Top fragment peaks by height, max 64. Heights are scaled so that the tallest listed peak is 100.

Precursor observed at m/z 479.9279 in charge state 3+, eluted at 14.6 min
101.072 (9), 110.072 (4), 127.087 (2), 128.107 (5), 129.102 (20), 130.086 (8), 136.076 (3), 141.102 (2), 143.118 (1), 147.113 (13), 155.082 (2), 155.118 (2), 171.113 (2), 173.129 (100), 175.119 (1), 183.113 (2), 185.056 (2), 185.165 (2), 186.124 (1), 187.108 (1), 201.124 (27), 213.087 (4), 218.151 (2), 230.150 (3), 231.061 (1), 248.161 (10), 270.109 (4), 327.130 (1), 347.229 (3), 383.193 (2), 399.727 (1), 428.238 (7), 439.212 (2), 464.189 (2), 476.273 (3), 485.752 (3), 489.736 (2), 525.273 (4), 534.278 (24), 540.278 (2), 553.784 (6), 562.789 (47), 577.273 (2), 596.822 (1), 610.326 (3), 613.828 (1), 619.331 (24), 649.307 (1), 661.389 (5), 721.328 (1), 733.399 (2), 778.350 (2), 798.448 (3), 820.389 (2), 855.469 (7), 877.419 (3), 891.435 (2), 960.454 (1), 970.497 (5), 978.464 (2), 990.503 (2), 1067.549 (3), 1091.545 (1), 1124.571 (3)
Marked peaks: 147.113 -> y1, 248.161 -> y2, 347.229 -> y3, 476.273 -> y4, 661.389 -> y5, 798.448 -> y6, 399.727 -> y6 2+, 855.469 -> y7, 428.238 -> y7 2+, 970.497 -> y8, 485.752 -> y8 2+, 1067.549 -> y9, 534.278 -> y9 2+, 1124.571 -> y10, 562.789 -> y10 2+, 619.331 -> y11 2+, 201.124 -> b2, 1091.545 -> b10, 129.102 -> y1-H2O, 130.086 -> y1-NH3, 230.150 -> y2-H2O, 525.273 -> y9-H2O 2+, 553.784 -> y10-H2O 2+, 610.326 -> y11-H2O 2+, 183.113 -> b2-H2O, 173.129 -> a2, 127.087 -> int(GP-CO), 143.118 -> int(IG-CO), 155.082 -> int(GP), 171.113 -> int(IG), 213.087 -> int(PD), 270.109 -> int(GPD), 327.130 -> int(GPDG), 383.193 -> int(IGPD), 721.328 -> int(PDGHK[Carbamidomethyl]E), 110.072 -> imm(H)
First choice: TVIGPDGHK[Carbamidomethyl]EVTK
Confidence: 90%
Modifications: carbamidomethylation on K9 | Elemental formula: C62H104N18O21 | Monoisotopic mass: 1436.7623 Da | Share of listed intensity explained: 86% | Bond coverage: 11 of 12 | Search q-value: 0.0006 | Order not fixed by the main ion series: T1-V2

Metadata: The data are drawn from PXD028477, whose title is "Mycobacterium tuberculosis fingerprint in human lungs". Species listed for the study: Homo sapiens and Mycobacterium tuberculosis H37Rv. Experimental condition: material: exhaled breath condensate; extract: total protein, trypsin digest. The peptides come from proteins digested with trypsin. Instrument of acquisition: Q Exactive HF-X.